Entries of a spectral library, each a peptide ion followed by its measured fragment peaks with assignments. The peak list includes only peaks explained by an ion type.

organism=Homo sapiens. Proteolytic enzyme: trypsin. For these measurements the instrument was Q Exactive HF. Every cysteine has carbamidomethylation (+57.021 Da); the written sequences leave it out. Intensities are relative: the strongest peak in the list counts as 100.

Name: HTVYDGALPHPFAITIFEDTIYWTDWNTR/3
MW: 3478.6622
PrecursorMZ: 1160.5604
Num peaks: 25
110.072 100 immonium H
207.125 9 int PH-CO
235.119 7 int PH
239.113 76 b2
316.166 24 int PFA
338.181 8 b3
390.206 9 y3
537.261 7 b10-H2O++
576.293 48 y4
616.272 13 b5
694.838 8 b13-H2O++
703.840 9 b13++
744.328 9 b7
751.383 6 b14-H2O++
792.359 13 y6
801.907 9 b15-H2O++
839.395 12 b8-H2O
857.412 23 b8
978.439 27 y7
1063.524 7 a10
1091.534 10 b10
1141.499 46 y8
1355.615 8 y10
1470.659 9 y11
1960.903 6 y15
Assignment confidence: 99%

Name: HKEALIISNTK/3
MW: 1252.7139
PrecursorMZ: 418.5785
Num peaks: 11
110.072 63 immonium H
129.103 55 y1-H2O
147.113 20 y1
248.161 39 y2
290.166 9 b5++
362.205 15 y3
449.234 100 y4
466.241 13 b4
562.319 82 y5
579.325 43 b5
675.401 10 y6
Assignment confidence: 99%